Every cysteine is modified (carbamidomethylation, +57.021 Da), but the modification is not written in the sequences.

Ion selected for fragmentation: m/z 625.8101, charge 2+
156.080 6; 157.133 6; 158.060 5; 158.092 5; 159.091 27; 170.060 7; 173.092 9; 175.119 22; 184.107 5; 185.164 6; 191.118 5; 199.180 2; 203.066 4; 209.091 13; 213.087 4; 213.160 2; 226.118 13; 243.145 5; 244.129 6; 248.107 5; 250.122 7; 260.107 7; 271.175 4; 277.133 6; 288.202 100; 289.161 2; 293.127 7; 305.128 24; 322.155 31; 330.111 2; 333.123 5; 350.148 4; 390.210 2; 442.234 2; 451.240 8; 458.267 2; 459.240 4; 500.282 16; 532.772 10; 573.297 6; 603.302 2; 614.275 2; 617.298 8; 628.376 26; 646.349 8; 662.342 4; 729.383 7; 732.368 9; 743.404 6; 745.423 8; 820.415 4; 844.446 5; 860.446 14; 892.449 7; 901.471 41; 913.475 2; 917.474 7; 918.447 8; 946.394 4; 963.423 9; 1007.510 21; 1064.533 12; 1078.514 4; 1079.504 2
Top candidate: WYGTDKPDLR (prob. 0.99)
Modified residues: none | Elemental formula: C57H83N15O17 | Theoretical neutral mass: 1249.6091 Da | Error: -2.8 ppm | Matched intensity: 56% | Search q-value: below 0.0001 | Protein match: Aspartate--tRNA(Asp/Asn) ligase (aspS, Q5LUX6) | Location: 287-296 | Species: Ruegeria pomeroyi | Measured neutral mass: 1249.606 Da | Stretches of unproven order: P7-D8
Fragment assignments: 158.092 = y1-NH3; 159.091 = imm(W); 175.119 = y1; 213.087 = int PD; 244.129 = int DK; 271.175 = y2-NH3; 288.202 = y2; 322.155 = a2; 350.148 = b2; 442.234 = y8-H2O²⁺; 451.240 = y8²⁺; 500.282 = y4; 532.772 = y9²⁺; 617.298 = precursor-NH3²⁺; 628.376 = y5; 743.404 = y6; 844.446 = y7; 901.471 = y8; 946.394 = b8-NH3; 963.423 = b8; 1064.533 = y9

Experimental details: The study covers Alteromonas macleodii and Ruegeria pomeroyi DSS-3. Conditions of this sample: strain: DSS-3; material: cells; medium: acetate. Protein digestion was performed with trypsin. The spectra were recorded on Orbitrap Fusion.